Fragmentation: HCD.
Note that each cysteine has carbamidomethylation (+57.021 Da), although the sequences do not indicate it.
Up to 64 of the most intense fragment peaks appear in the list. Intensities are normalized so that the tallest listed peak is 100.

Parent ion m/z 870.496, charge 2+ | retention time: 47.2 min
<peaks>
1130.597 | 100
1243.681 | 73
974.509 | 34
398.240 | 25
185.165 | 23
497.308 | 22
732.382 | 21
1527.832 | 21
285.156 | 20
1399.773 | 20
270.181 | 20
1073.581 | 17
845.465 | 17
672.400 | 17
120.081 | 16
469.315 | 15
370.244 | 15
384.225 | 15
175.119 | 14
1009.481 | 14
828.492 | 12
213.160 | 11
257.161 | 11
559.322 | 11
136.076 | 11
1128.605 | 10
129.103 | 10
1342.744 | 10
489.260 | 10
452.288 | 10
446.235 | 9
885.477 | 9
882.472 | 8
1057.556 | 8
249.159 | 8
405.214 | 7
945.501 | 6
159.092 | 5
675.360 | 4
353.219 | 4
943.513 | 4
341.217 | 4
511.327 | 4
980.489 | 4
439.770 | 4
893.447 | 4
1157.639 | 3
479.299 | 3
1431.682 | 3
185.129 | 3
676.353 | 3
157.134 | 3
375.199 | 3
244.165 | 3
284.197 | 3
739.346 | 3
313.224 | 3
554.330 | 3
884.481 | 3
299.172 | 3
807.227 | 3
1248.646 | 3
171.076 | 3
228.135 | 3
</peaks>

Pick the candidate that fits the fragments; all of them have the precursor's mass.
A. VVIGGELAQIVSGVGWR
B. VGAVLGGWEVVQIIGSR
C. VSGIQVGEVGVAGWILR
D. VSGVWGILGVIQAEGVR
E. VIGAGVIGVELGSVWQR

E, peptide VIGAGVIGVELGSVWQR.

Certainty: confident
Fragment ions: 175.12 = y(1) +R, 489.26 = y(3) +WQ, 675.36 = y(5) +SV, 732.38 = y(6) +G, 845.47 = y(7) +L, 974.51 = y(8) +E, 1073.58 = y(9) +V, 1130.60 = y(10) +G, 1243.68 = y(11) +I, 1342.74 = y(12) +V, 1399.77 = y(13) +G, 1527.83 = y(15) +GA, 213.16 = b(2) +VI, 270.18 = b(3) +G, 341.22 = b(4) +A, 398.24 = b(5) +G, 497.31 = b(6) +V, 479.30 = b(6)-H2O, 185.17 = a(2), 313.22 = a(4), 370.24 = a(5), 469.32 = a(6), 228.14 = AGV internal, 285.16 = GAGV internal, 299.17 = IGAG internal, 159.09 = imm. W